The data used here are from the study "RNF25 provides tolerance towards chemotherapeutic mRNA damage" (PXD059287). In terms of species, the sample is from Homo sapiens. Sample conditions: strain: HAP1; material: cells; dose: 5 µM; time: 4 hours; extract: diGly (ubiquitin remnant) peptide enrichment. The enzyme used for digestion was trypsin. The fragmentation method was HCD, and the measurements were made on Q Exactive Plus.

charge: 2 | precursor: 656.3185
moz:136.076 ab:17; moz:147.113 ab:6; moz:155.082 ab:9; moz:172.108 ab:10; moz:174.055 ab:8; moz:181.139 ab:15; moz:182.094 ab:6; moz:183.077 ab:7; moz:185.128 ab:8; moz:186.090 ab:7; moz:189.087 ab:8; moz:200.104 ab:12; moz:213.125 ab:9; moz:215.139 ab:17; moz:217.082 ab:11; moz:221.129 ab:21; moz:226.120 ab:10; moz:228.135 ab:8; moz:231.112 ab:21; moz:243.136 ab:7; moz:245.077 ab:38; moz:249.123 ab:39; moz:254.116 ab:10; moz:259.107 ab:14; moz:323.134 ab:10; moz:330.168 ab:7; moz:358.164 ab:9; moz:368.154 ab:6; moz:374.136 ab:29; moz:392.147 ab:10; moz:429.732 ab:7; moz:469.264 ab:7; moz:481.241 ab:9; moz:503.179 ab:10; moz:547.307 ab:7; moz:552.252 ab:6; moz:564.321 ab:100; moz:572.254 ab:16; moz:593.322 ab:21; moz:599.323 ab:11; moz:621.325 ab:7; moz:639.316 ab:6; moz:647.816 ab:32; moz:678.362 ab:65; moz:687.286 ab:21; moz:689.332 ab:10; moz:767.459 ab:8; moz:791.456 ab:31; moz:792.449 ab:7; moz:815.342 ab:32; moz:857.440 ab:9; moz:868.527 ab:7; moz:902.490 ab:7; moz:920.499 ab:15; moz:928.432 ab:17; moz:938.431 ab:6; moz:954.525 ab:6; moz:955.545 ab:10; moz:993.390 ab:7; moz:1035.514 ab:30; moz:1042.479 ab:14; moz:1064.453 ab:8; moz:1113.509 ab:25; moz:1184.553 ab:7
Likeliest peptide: EFDELNPSAQR[Label:13C(6)], 99%
Elemental formula: C49[13C]6H84N16O21
Calculated monoisotopic mass: 1310.6198 Da
Precursor error: +2.0 ppm
Backbone bonds with an ion: 6 of 10
Protein's organism: Homo sapiens
Measured neutral mass: 1310.622 Da
Order taken from the database: E1-F2, P7-Q10
Fragment matches:
172.108 → internal-AQ-CO
181.139 → y1
200.104 → internal-AQ
215.139 → internal-EL-CO
217.082 → internal-DE-CO
228.135 → internal-LN
243.136 → internal-EL
245.077 → internal-DE
249.123 → a2
259.107 → b2-H2O
358.164 → internal-DEL
374.136 → b3-H2O
392.147 → b3
503.179 → b4-H2O
564.321 → y5
678.362 → y6
791.456 → y7
902.490 → y8-H2O
920.499 → y8
1035.514 → y9